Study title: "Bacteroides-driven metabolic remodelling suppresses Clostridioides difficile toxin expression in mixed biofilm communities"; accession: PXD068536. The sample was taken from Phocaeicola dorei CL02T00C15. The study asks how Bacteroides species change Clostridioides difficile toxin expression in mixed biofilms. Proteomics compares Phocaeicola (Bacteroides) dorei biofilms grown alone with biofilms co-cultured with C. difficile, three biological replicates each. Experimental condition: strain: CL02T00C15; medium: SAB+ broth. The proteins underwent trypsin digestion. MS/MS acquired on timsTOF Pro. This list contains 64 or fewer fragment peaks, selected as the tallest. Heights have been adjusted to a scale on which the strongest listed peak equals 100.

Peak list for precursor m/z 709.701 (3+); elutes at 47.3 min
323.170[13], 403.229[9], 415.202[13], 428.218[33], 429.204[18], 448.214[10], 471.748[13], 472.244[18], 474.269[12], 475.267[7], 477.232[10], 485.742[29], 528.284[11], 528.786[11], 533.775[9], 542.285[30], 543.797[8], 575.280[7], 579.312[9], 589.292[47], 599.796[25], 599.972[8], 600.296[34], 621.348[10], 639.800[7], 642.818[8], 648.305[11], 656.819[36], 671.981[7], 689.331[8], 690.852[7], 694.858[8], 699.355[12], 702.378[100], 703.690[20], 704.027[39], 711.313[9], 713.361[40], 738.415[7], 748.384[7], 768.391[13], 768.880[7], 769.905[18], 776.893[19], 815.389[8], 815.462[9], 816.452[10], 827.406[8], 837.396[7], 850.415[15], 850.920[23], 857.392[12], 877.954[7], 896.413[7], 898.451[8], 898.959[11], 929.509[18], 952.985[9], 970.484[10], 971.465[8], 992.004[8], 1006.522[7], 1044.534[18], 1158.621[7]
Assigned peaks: 403.229 = y4; 429.204 = b8++; 474.269 = y5; 477.232 = b9-NH3++; 485.742 = b9++; 533.775 = b10-NH3++; 542.285 = b10++; 579.312 = y11++; 589.292 = y6; 599.796 = b11++; 600.296 = b11++ iso1; 648.305 = b12-NH3++; 656.819 = b12++; 702.378 = y7; 703.690 = parent-H2O+++; 704.027 = parent-NH3+++; 713.361 = b13++; 769.905 = b14++; 815.462 = y8; 827.406 = b15++; 857.392 = b8; 898.451 = b17++; 898.959 = b17++ iso1; 929.509 = y9; 970.484 = b9; 1044.534 = y10
Top hit: HKEQGGGYLLDNILDAAGQK, 0.99
Calculated mass: 2126.0756 Da
Cleavages seen: 10 of 19
Species: Phocaeicola dorei